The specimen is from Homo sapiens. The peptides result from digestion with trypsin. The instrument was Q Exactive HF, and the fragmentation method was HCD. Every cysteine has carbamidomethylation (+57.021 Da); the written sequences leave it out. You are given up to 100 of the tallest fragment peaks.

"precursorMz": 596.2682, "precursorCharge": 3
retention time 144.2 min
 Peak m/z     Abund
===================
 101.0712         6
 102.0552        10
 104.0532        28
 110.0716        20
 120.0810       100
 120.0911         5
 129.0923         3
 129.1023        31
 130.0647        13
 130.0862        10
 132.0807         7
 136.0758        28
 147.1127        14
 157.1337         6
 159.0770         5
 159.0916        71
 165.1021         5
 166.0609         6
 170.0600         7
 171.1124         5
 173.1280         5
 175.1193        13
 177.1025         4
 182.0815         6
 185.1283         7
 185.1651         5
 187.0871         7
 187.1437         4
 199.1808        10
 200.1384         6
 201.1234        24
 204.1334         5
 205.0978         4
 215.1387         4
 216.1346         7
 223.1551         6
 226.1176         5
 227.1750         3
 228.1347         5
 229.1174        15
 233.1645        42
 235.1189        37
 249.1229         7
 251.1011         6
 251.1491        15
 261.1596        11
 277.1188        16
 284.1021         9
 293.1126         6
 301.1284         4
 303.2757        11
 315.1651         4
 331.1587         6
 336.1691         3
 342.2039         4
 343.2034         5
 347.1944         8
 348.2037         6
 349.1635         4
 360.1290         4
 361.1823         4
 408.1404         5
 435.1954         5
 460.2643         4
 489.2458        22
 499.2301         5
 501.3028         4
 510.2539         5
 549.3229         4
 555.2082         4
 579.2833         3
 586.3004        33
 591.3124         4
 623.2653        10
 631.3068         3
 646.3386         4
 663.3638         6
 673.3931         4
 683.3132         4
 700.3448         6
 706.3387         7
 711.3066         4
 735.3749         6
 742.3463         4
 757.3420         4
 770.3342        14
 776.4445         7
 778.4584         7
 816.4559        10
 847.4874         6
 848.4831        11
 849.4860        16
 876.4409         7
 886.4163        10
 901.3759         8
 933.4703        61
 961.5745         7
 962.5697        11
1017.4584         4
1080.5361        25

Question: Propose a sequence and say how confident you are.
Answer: SKDYEFMWNPHLGY
Confidence: 0.99

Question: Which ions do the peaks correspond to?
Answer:
ion	m/z
imm(E)	102.0552
imm(M)	104.0532
imm(H)	110.0716
imm(F)	120.0810
imm(Y)	136.0758
imm(W)	159.0916
y1	182.0815
b2	216.1346
b3	331.1587
internal-PHL	348.2037
internal-NPH	349.1635
internal-DYE	408.1404
y7-NH3^2+	435.1954
y4	489.2458
internal-DYEF	555.2082
y5	586.3004
b5	623.2653
y6-NH3	683.3132
y6	700.3448
b6	770.3342
y7	886.4163
b7	901.3759
y8	1017.4584